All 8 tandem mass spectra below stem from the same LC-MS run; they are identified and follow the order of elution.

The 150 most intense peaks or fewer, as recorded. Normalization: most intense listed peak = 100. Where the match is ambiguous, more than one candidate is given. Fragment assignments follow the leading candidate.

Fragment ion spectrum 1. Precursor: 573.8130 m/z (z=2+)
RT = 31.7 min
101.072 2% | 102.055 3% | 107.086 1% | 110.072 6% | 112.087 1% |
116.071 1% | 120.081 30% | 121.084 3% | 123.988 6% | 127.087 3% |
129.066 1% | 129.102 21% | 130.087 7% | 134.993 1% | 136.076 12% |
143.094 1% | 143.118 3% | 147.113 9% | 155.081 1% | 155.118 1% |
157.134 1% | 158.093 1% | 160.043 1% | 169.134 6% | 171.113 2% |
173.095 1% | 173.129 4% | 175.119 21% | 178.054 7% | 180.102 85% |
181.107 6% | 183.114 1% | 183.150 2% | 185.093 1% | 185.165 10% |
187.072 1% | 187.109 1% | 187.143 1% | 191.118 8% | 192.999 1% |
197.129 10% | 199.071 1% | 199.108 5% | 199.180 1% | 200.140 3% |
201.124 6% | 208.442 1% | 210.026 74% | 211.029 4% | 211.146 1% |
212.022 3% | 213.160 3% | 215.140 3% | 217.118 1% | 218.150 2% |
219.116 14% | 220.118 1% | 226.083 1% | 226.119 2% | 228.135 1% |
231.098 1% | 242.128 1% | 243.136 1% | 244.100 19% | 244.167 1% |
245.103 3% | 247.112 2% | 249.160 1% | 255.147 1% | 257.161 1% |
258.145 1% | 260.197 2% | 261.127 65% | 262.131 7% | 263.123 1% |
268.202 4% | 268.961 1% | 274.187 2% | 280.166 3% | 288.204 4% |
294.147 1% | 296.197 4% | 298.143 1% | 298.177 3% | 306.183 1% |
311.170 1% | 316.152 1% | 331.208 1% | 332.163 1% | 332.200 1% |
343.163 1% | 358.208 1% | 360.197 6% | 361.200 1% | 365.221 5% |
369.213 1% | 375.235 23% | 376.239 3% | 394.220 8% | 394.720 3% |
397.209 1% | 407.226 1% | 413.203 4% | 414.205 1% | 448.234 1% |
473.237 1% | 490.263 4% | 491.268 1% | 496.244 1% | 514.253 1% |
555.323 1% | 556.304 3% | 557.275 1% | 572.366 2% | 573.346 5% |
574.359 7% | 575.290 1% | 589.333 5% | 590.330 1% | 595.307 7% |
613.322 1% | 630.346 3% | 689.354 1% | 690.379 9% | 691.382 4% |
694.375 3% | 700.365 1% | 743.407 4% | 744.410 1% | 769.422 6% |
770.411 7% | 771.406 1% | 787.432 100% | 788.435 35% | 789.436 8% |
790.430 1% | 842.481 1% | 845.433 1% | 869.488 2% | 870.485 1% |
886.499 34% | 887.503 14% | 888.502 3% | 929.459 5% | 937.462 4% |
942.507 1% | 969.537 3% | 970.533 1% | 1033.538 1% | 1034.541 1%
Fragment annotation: y(7) 787.432 | b(2) 261.127 | y(7) M+1 788.435 | y(8) 886.499 | y(3) 375.235 | y(1) 175.119 | y(8) M+1 887.503 | b(2)-CH4SO 197.129 | y(6) 690.379 | y(7)²⁺ 394.220 | y(7) M+2 789.436 | y(7)-NH3 770.411 | b(2) M+1 262.131 | y(7)-H2O 769.422 | b(3) 360.197 | y(5) 589.333 | y(6) M+1 691.382 | internal PTVD 413.203 | y(4) 490.263 | b(3)-CH4SO 296.197 | y(8) M+2 888.502 | y(7)²⁺ M+1 394.720 | y(9)-CH4SO 969.537 | internal VPT 298.177 | y(3) M+1 376.239 | internal VPT-H2O 280.166 | y(2) 274.187 | y(1)-NH3 158.093 | R-NH3 immonium 112.087 | internal PTVDTV 613.322 | a(3) 332.200 | internal TVD 316.152 | y(9) M+1 1034.541 | internal PTVD M+1 414.205 | internal TVD-H2O 298.143 | y(4)-NH3 473.237 | y(2)-NH3 257.161 | internal PTVDT 514.253 | y(9) 1033.538 | y(9)-CH4SO M+1 970.533 | y(3)-NH3 358.208 | y(4) M+1 491.268 | b(3) M+1 361.200
Peptide call: IM(ox)VPTVDTVR
Chance of being right: 0.99
Other candidates: n/a
Chemical formula: C49H87N13O16S | Matched intensity: 45% | Bonds covered: 9 of 9 | From protein: Dynein axonemal heavy chain 2 (DNAH2, Q9P225) | Residues: 2388-2397

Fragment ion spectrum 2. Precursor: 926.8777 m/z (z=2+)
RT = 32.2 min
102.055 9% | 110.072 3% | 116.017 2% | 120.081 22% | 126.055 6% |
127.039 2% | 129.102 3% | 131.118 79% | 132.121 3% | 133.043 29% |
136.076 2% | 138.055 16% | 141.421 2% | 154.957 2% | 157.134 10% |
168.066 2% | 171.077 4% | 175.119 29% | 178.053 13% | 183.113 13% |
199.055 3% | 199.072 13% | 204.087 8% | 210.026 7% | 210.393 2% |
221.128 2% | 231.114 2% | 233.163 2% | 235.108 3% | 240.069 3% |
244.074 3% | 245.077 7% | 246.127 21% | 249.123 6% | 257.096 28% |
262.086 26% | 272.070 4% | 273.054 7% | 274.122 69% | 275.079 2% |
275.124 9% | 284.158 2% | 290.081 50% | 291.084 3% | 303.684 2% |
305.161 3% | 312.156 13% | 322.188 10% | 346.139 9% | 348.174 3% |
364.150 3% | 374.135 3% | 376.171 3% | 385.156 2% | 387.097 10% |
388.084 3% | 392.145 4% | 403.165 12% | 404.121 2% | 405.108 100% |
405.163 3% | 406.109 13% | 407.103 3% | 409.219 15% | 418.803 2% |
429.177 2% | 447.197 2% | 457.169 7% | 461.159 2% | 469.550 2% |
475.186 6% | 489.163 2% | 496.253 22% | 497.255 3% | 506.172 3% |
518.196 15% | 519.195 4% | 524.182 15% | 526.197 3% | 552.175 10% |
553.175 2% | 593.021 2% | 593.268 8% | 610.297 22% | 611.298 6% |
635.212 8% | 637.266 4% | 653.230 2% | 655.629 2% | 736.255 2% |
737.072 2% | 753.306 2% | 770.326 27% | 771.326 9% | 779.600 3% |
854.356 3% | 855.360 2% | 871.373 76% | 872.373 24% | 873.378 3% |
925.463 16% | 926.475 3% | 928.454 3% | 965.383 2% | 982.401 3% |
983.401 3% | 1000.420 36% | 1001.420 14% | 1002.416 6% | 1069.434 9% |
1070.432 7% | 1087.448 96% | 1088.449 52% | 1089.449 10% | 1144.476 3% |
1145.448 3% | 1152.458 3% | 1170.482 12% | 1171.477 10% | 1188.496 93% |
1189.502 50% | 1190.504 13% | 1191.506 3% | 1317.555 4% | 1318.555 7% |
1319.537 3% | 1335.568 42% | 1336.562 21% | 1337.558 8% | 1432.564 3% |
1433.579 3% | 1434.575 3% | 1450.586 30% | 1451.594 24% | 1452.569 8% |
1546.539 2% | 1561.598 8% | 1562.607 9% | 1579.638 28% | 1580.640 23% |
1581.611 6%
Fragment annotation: internal C(cam)ED 405.108 | y(9) 1087.448 | y(10) 1188.496 | y(7) 871.373 | b(2) 274.122 | y(9) M+1 1088.449 | internal C(cam)E 290.081 | y(10) M+1 1189.502 | y(11) 1335.568 | y(8) 1000.420 | y(12) 1450.586 | C(cam) immonium 133.043 | y(1) 175.119 | y(13) 1579.638 | y(6) 770.326 | internal TC(cam) 262.086 | y(7) M+1 872.373 | y(12) M+1 1451.594 | y(13) M+1 1580.640 | F immonium 120.081 | y(4) 496.253 | y(5) 610.297 | y(11) M+1 1336.562 | a(2) 246.127 | y(3) 409.219 | b(4) 518.196 | y(8) M+1 1001.420 | internal C(cam)ED M+1 406.109 | y(10) M+2 1190.504 | b(3) 403.165 | y(10)-H2O 1170.482 | internal C(cam)EDF 552.175 | internal C(cam)ED-H2O 387.097 | y(2) 322.188 | y(9) M+2 1089.449 | y(10)-H2O M+1 1171.477 | y(13)-NH3 1562.607 | y(6) M+1 771.326 | y(9)-H2O 1069.434 | internal DFT-H2O 346.139 | E immonium 102.055 | b(2) M+1 275.124 | y(11) M+2 1337.558 | y(5)-NH3 593.268 | y(9)-H2O M+1 1070.432 | internal ED 245.077 | y(5) M+1 611.298 | y(8) M+2 1002.416 | internal FT 249.123 | internal EDF 392.145 | y(11)-H2O 1317.555 | b(4) M+1 519.195 | internal C(cam)E-H2O 272.070 | y(4) M+1 497.255 | internal SF 235.108 | y(7) M+2 873.378 | y(7)-NH3 854.356 | internal C(cam)E M+1 291.084 | y(10) M+3 1191.506 | internal TC(cam)-H2O 244.074 | internal DFT 364.150 | internal EDF-H2O 374.135 | y(2)-NH3 305.161 | internal C(cam)N 275.079 | y(6)-NH3 753.306 | internal FT-H2O 231.114 | internal FT-CO 221.128 | y(7)-NH3 M+1 855.360 | b(3)-H2O 385.156 | internal C(cam)EDF M+1 553.175
Peptide call: IC(cam)EDFTSETC(cam)NSSFR
Chance of being right: 0.99
Other candidates: n/a
Chemical formula: C75H113N21O30S2 | Matched intensity: 76% | Bonds covered: 13 of 14 | From protein: Dynein axonemal heavy chain 12 (DNAH12, Q6ZR08) | Residues: 2569-2583

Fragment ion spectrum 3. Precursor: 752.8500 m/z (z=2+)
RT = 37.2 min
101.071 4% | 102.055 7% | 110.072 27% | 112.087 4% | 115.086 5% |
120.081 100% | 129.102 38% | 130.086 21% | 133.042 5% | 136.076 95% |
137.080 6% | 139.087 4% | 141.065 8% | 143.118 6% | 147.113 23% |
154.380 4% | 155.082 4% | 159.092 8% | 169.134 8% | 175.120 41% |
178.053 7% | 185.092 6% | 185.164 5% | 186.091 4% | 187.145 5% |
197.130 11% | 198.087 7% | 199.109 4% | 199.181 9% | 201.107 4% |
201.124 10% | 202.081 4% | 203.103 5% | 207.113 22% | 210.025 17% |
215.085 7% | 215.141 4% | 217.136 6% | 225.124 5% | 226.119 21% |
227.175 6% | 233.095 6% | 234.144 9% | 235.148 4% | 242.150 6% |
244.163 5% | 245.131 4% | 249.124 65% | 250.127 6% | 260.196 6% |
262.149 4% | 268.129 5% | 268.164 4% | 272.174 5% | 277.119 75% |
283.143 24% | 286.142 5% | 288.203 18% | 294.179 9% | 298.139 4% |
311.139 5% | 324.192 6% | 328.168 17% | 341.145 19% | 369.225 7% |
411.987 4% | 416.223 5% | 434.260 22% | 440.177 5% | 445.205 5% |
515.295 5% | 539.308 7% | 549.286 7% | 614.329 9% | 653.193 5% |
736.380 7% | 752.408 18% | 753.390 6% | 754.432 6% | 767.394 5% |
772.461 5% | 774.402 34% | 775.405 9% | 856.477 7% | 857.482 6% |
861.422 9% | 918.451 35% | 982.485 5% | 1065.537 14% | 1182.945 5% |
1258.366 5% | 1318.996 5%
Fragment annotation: F immonium 120.081 | Y immonium 136.076 | b(2) 277.119 | a(2) 249.124 | y(1)-H2O 129.102 | y(9) 918.451 | y(7) 774.402 | internal YF-CO 283.143 | y(1) 147.113 | y(4) 434.260 | y(1)-NH3 130.086 | internal PQ 226.119 | internal PQN(deam) 341.145 | internal SL 201.124 | y(7) M+1 775.405 | y(2) 234.144 | y(8) 861.422 | E immonium 102.055 | y(5) 549.286 | Y immonium M+1 137.080 | a(2) M+1 250.127 | internal SP 185.092 | b(3) 440.177 | internal YF 311.139 | Q immonium 101.071
Peptide call: FEYFGSPQN(deam)SLSK
Chance of being right: 0.98
Other candidates: n/a
Chemical formula: C69H97N15O23 | Matched intensity: 56% | Bonds covered: 9 of 12 | From protein: Deleted in lung and esophageal cancer protein 1 (DLEC1, Q9Y238) | Residues: 1132-1144

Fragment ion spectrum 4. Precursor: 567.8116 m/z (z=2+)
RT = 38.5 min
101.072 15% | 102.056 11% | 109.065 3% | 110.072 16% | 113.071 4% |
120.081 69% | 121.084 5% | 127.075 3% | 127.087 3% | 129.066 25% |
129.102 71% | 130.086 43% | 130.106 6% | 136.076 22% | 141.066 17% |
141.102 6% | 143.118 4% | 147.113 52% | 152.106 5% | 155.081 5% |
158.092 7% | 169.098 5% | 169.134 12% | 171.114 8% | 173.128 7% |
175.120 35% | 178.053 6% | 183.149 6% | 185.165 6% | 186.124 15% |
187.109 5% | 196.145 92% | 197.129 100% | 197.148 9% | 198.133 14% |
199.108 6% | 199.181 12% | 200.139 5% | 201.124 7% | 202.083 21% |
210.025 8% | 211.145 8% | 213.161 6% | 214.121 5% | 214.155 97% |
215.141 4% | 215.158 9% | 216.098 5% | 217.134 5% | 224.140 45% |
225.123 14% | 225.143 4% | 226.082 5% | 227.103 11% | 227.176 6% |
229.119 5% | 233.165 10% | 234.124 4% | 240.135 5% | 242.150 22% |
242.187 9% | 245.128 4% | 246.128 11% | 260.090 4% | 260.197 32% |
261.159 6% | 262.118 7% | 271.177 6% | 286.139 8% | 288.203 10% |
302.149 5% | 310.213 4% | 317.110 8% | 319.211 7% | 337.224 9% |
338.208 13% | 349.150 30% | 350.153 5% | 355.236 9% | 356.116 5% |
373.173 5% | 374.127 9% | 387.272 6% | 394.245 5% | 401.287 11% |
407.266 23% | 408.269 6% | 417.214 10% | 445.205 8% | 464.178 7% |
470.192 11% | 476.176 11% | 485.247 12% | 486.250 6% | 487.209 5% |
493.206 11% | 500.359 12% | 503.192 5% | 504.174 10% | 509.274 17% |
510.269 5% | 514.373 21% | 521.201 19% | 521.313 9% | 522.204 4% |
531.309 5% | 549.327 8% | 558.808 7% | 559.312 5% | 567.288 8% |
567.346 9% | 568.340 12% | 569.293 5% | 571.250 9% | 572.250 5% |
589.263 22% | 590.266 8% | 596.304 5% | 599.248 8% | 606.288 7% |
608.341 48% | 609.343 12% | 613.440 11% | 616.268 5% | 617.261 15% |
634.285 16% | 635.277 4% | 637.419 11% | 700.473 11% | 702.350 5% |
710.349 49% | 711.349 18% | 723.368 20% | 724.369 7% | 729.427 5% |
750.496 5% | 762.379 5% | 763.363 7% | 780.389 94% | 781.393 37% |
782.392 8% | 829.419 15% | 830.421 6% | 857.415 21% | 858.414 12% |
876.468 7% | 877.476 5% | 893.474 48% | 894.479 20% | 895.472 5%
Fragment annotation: a(2) 214.155 | y(7) 780.389 | y(1)-H2O 129.102 | F immonium 120.081 | y(1) 147.113 | b(7)-H2O 710.349 | y(5) 608.341 | y(8) 893.474 | b(2)-H2O 224.140 | y(1)-NH3 130.086 | y(7) M+1 781.393 | y(2) 260.197 | internal SNF 349.150 | y(3) 407.266 | b(2) 242.150 | b(8)-H2O 857.415 | internal SN 202.083 | y(8) M+1 894.479 | y(6) 723.368 | b(7)-H2O M+1 711.349 | b(5)-H2O 509.274 | a(1) 101.072 | b(2)-NH3 225.123 | b(3)-NH3 338.208 | y(5) M+1 609.343 | b(8)-H2O M+1 858.414 | internal LL-CO 199.181 | internal FL-CO 233.165 | a(2) M+1 215.158 | b(3)-H2O 337.224 | b(3) 355.236 | y(4) 521.313 | internal LGD 286.139 | internal LG 171.114 | internal DSN 317.110 | y(7) M+2 782.392 | y(7)-NH3 763.363 | internal DSNF 464.178 | internal NF 262.118 | p-H2O²⁺ 558.808 | y(6) M+1 724.369 | internal FL 261.159 | y(3) M+1 408.269 | internal LL 227.176 | y(1)-H2O M+1 130.106 | internal LGDS 373.173 | F immonium M+1 121.084 | internal SNF M+1 350.153 | p-H2O²⁺ M+1 559.312 | y(7)-H2O 762.379 | b(6)-H2O 596.304 | b(4)-H2O 394.245 | internal LG-CO 143.118 | b(2)-H2O M+1 225.143 | internal NF-CO 234.124 | internal GDS 260.090
Peptide call: QLLGDSNFLK
Chance of being right: 0.99
Other candidates: n/a
Chemical formula: C51H83N13O16 | Matched intensity: 53% | Bonds covered: 8 of 9 | From protein: Dynein axonemal heavy chain 6 (DNAH6, Q9C0G6) | Residues: 2830-2839
Apparently also in the isolation window: LKYPEENESVLLLR (3+), giving y(1) 175.120 | b(2) 242.187 | y(2) 288.203 | y(3) 401.287 | y(4) 514.373 | y(5) 613.440 | y(6) 700.473

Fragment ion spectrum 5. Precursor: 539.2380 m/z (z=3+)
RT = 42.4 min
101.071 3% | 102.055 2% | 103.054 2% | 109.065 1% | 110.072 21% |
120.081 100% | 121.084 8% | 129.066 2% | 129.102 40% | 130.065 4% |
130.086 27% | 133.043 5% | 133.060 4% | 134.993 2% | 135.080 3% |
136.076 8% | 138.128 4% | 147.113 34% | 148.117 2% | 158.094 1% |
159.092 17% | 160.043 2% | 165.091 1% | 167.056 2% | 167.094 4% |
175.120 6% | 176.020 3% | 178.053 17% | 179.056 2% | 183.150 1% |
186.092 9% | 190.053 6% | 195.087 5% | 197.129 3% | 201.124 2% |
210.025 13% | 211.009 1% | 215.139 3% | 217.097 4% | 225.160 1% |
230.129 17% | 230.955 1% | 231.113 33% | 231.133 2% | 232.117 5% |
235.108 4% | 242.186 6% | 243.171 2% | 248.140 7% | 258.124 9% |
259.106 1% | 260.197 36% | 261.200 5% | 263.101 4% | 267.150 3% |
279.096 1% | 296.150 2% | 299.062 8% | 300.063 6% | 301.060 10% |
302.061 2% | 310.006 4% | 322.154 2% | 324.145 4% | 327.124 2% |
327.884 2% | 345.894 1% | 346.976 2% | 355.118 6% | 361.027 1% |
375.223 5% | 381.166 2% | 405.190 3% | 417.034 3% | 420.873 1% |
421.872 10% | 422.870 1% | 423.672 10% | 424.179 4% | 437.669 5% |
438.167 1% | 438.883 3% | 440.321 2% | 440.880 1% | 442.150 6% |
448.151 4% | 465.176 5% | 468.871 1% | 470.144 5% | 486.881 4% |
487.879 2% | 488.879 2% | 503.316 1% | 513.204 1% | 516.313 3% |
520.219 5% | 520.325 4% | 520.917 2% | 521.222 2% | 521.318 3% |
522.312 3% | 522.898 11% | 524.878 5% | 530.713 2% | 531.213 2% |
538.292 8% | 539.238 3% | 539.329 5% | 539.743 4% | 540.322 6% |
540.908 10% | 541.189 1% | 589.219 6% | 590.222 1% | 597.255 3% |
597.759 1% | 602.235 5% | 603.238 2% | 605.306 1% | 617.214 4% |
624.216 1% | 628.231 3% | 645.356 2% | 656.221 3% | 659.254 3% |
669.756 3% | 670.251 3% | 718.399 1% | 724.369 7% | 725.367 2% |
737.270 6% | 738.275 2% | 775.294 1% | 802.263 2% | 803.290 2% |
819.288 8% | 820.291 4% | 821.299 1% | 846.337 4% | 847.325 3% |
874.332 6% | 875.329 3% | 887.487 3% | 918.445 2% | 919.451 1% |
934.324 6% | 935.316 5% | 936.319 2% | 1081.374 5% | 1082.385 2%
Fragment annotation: F immonium 120.081 | y(1)-H2O 129.102 | y(2) 260.197 | y(1) 147.113 | y(1)-NH3 130.086 | H immonium 110.072 | W immonium 159.092 | b(2)-H2O 258.124 | F immonium M+1 121.084 | Y immonium 136.076 | y(5) 724.369 | a(2) 248.140 | b(7)-H2O 874.332 | b(6)-H2O 737.270 | internal C(cam)GH 355.118 | y(2)-H2O 242.186 | internal DC(cam)GH 470.144 | internal HWYD 602.235 | b(4)-H2O 520.219 | b(7)-H2O²⁺ 437.669 | y(2) M+1 261.200 | y(3) 375.223 | internal WYD 465.176 | C(cam) immonium 133.043 | internal GH 195.087 | internal FD-CO 235.108 | internal GH-CO 167.094 | internal HW 324.145 | internal FD 263.101 | a(1) 101.071 | y(9)²⁺ 597.255 | p³⁺ 539.238 | b(10)-NH3²⁺ 670.251 | b(7)-H2O M+1 875.329 | b(10)-H2O²⁺ 669.756 | b(3)-H2O 405.190 | internal HW-CO 296.150 | internal GHW 381.166 | b(8)-H2O²⁺ M+1 531.213 | y(2)-NH3 243.171 | internal HWYD M+1 603.238 | b(8)-H2O²⁺ 530.713 | y(5) M+1 725.367 | b(4)-H2O M+1 521.222 | b(6)-H2O M+1 738.275 | y(7) 918.445 | y(1) M+1 148.117 | b(2)-NH3 259.106 | y(9)²⁺ M+1 597.759 | y(7) M+1 919.451 | internal YD 279.096 | b(7)-H2O²⁺ M+1 438.167
Peptide call: QFFDC(cam)GHWYDLK
Chance of being right: 0.99
Other candidates: n/a
Chemical formula: C76H98N18O20S | Matched intensity: 53% | Bonds covered: 6 of 11 | From protein: Dynein axonemal heavy chain 12 (DNAH12, Q6ZR08) | Residues: 1981-1992

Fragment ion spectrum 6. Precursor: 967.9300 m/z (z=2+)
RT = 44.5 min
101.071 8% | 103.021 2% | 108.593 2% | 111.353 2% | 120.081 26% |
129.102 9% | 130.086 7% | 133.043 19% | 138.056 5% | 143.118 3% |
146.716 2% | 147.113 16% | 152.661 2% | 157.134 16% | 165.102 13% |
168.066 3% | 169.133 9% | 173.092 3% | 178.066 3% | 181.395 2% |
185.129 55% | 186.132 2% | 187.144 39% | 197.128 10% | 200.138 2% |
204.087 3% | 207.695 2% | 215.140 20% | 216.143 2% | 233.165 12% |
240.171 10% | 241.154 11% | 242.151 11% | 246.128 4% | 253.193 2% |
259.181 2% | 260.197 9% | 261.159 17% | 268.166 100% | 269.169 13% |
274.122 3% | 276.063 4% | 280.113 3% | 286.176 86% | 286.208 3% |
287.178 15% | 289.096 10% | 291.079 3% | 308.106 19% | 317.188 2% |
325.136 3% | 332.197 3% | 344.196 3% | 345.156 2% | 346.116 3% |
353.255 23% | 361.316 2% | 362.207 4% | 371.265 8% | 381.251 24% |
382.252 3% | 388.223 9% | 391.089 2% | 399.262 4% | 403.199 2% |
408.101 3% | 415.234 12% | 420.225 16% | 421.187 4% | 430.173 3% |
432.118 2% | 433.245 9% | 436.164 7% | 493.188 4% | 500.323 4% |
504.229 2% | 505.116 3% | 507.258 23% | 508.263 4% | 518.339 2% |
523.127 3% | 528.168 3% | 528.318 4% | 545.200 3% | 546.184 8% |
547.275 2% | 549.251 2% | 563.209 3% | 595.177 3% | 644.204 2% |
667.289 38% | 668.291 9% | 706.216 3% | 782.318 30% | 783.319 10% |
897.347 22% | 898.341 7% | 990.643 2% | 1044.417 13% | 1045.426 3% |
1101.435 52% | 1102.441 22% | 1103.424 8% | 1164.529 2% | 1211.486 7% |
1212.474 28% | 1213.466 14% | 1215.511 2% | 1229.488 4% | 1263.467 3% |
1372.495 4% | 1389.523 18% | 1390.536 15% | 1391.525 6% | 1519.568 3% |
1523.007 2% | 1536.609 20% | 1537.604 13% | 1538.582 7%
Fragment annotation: b(3)-H2O 268.166 | b(3) 286.176 | b(2) 185.129 | y(9) 1101.435 | internal TI-CO 187.144 | y(5) 667.289 | y(6) 782.318 | y(10)-NH3 1212.474 | F immonium 120.081 | b(4)-H2O 381.251 | y(4) 507.258 | y(7) 897.347 | y(9) M+1 1102.441 | internal TI 215.140 | y(12) 1536.609 | C(cam) immonium 133.043 | internal FC(cam) 308.106 | y(11) 1389.523 | internal IF 261.159 | y(3) 420.225 | a(2) 157.134 | y(1) 147.113 | b(3) M+1 287.178 | y(11) M+1 1390.536 | b(3)-H2O M+1 269.169 | y(12) M+1 1537.604 | y(8) 1044.417 | internal IF-CO 233.165 | internal C(cam)Q 289.096 | y(6) M+1 783.319 | internal TI-H2O 197.128 | y(1)-H2O 129.102 | y(5) M+1 668.291 | y(2) 260.197 | internal ATIF 433.245 | Q immonium 101.071 | a(4) 371.265 | y(10)-H2O 1211.486 | y(1)-NH3 130.086 | internal FC(cam)Q 436.164 | y(11)-NH3 1372.495 | b(4) 399.262 | internal C(cam)I-CO 246.128 | internal DC(cam) 276.063 | internal FC(cam)QG 493.188 | b(5)-H2O 528.318 | internal TIF 362.207 | y(10) 1229.488 | y(4) M+1 508.263 | internal AT 173.092 | b(4)-H2O M+1 382.252 | internal C(cam)QG 346.116 | internal TIF-H2O 344.196 | internal FC(cam)-CO 280.113 | internal C(cam)I 274.122 | y(12)-NH3 1519.568 | internal DC(cam)SC(cam) 523.127 | internal C(cam)SC(cam) 408.101 | y(8) M+1 1045.426 | y(3)-NH3 403.199 | b(2) M+1 186.132 | internal IFC(cam)Q 549.251 | internal TI M+1 216.143
Peptide call: LATIFC(cam)QGFDDC(cam)SC(cam)IK
Chance of being right: 0.99
Other candidates: n/a
Chemical formula: C82H127N21O27S3 | Matched intensity: 79% | Bonds covered: 14 of 15 | From protein: Dynein axonemal heavy chain 17 (DNAH17, Q9UFH2) | Residues: 504-519

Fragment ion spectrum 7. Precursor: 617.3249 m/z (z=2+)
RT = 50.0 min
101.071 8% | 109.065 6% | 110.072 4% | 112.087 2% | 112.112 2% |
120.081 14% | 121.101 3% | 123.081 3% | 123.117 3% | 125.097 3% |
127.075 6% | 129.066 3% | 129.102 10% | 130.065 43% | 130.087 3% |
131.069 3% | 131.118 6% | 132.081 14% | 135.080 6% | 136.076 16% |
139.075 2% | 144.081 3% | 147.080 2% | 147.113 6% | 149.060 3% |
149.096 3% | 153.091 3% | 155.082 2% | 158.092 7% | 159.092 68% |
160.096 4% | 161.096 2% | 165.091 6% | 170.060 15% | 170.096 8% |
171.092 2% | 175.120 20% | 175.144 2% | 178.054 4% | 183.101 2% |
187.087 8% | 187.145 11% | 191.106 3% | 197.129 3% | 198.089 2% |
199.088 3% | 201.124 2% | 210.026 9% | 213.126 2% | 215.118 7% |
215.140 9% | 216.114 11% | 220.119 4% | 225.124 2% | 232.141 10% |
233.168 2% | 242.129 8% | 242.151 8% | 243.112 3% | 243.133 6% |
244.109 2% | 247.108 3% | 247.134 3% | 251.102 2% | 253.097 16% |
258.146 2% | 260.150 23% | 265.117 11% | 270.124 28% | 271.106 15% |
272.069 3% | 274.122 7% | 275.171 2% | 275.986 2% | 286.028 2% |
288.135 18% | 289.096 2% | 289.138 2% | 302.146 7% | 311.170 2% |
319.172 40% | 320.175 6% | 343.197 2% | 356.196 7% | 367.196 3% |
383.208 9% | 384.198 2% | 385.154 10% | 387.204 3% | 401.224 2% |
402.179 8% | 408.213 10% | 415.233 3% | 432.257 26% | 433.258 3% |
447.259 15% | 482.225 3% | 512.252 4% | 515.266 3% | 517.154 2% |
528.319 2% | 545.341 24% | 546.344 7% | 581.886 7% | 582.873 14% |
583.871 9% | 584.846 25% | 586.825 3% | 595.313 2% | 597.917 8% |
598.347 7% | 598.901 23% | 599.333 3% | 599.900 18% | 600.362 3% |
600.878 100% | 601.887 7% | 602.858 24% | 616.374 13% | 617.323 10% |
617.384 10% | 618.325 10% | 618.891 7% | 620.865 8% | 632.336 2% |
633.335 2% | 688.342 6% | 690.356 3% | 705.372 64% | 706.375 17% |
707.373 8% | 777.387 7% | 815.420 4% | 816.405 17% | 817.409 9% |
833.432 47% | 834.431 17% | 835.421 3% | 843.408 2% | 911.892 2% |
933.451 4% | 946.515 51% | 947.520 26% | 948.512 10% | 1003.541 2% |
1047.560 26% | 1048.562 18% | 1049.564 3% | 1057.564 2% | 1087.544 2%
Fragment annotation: W immonium 159.092 | y(6) 705.372 | y(8) 946.515 | y(7) 833.432 | y(3) 319.172 | b(2)-H2O 270.124 | y(8) M+1 947.520 | y(9) 1047.560 | y(4) 432.257 | y(5) 545.341 | y(1) 175.120 | y(9) M+1 1048.562 | b(2) 288.135 | y(7)-NH3 816.405 | y(6) M+1 706.375 | y(7) M+1 834.431 | internal TL-CO 187.145 | p²⁺ 617.323 | y(7)-H2O²⁺ 408.213 | y(2) 232.141 | internal TL 215.140 | y(7)-NH3 M+1 817.409 | b(3)-H2O 383.208 | internal LQ 242.151 | Q immonium 101.071 | y(6) M+2 707.373 | internal LQC(cam) 402.179 | y(3)-NH3 302.146 | y(1)-NH3 158.092 | y(5) M+1 546.344 | internal C(cam)L 274.122 | y(6)-NH3 688.342 | y(3) M+1 320.175 | y(7)-H2O 815.420 | W immonium M+1 160.096 | b(4)-NH3 512.252 | y(4)-NH3 415.233 | y(4) M+1 433.258 | y(9) M+2 1049.564 | internal TL-H2O 197.129 | internal C(cam)LI 387.204 | internal LQC(cam)L 515.266 | internal IS 201.124 | internal QC(cam) 289.096 | internal ISG 258.146 | b(2) M+1 289.138 | R-NH3 immonium 112.087 | internal TLQ 343.197 | y(5)-NH3 528.319
Peptide call: WTLQC(cam)LISGR
Chance of being right: 0.99
Other candidates: n/a
Chemical formula: C54H88N16O15S | Matched intensity: 48% | Bonds covered: 9 of 9 | From protein: Fascin-3 (FSCN3, Q9NQT6) | Residues: 105-114

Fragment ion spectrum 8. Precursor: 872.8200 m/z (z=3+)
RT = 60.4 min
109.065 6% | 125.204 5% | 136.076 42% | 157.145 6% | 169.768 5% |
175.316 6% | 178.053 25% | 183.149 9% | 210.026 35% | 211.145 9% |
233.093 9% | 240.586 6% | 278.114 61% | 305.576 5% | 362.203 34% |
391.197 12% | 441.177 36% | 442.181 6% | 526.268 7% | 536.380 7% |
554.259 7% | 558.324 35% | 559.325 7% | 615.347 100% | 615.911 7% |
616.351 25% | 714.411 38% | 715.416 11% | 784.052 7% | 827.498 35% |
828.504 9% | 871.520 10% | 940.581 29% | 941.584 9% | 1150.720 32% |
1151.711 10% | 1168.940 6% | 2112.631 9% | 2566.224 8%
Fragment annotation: y(7) 615.347 | b(2) 278.114 | Y immonium 136.076 | y(8) 714.411 | b(3) 441.177 | y(6) 558.324 | y(9) 827.498 | y(4) 362.203 | y(12) 1150.720 | y(10) 940.581 | y(7) M+1 616.351 | internal NYL 391.197 | y(8) M+1 715.416 | y(10) M+1 941.584 | internal PI-CO 183.149 | y(9) M+1 828.504 | internal PI 211.145 | b(4) 554.259 | internal PILLV 536.380 | a(4) 526.268 | y(6) M+1 559.325 | b(3) M+1 442.181
Peptide call: YNYLVSSLVANQNPILLVGPVGTGK
Chance of being right: 0.90
Other candidates: n/a
Chemical formula: C120H194N30O35 | Matched intensity: 77% | Bonds covered: 10 of 24 | From protein: Dynein axonemal heavy chain 2 (DNAH2, Q9P225) | Residues: 2398-2422

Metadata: Origin (species): Homo sapiens. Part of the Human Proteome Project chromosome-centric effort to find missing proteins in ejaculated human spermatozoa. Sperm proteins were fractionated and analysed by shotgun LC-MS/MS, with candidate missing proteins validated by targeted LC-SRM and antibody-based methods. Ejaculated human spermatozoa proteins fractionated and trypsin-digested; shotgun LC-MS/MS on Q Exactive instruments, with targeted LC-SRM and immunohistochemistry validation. Experimental condition: material: ejaculated spermatozoa. Enzyme used for proteolysis: trypsin. For these spectra the fragmentation method was HCD.